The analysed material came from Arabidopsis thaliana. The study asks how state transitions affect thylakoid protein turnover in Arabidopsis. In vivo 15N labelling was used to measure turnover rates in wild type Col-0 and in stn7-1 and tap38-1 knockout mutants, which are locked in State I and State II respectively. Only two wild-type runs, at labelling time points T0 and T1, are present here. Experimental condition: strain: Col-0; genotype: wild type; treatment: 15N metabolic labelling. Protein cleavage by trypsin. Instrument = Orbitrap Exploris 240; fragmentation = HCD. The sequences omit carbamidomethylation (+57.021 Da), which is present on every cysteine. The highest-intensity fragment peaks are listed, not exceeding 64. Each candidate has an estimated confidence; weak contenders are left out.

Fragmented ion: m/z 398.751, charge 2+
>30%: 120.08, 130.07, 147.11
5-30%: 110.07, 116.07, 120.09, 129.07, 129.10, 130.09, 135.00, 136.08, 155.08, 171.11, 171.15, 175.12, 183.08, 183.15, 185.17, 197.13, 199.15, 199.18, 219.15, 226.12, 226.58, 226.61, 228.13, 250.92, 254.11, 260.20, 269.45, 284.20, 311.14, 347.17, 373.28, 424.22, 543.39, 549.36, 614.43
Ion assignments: 147.11 [y(1)], 260.20 [y(2)], 373.28 [y(3)], 543.39 [y(5)], 614.43 [y(6)], 183.08 [b(2)], 254.11 [b(3)], 311.14 [b(4)], 424.22 [b(5)], 129.10 [y(1)-18], 130.09 [y(1)-17], 155.08 [a(2)], 226.12 [a(3)], 284.20 [int GLL]
Proposed peptides:
#1 [-17.0265]-QAAGLLLK [secure, 99%]
Intensity explained: 39%
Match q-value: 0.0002
Observed mass: 795.487 Da
Order taken from the database: Q1-A2